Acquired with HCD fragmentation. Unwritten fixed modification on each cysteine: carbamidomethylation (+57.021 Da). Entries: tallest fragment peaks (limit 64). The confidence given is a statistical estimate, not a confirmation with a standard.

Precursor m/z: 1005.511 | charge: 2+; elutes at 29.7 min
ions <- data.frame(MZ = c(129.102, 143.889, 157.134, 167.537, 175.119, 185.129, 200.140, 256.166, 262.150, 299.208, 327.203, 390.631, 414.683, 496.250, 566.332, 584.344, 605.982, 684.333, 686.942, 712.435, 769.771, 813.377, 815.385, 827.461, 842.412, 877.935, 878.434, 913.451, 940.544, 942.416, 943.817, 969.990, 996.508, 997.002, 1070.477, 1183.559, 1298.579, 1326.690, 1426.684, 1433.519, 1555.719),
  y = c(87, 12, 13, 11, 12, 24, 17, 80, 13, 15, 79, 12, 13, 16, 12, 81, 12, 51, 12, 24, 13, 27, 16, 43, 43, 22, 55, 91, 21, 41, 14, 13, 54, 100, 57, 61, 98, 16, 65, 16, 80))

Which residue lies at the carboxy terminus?
R, arginine.

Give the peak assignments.
175.12	y1
262.15	y2
496.25	y4
684.33	y6
813.38	y7
942.42	y8
1070.48	y9
1183.56	y10
1298.58	y11
1426.68	y12
1555.72	y13
842.41	y14++
877.94	y15++
913.45	y16++
969.99	y17++
185.13	b2
256.17	b3
327.20	b4
584.34	b6
712.44	b7
827.46	b8
940.54	b9
1326.69	b12
566.33	b6-H2O
157.13	a2
299.21	a4
996.51	parent-H2O++
997.00	parent-NH3++
200.14	int. AK

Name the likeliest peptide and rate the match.
AIAAKEKDIQEESTFSSR - confident, 99%

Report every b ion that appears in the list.
b2, b3, b4, b6, b7, b8, b9 and b12.

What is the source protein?
Leucine-rich PPR motif-containing protein, mitochondrial (LRPPRC, P42704), residues 60 to 77.

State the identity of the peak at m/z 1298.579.
The ion observed at m/z 1298.579 is y11. It represents the last 11 residues (DIQEESTFSSR), charge 1+.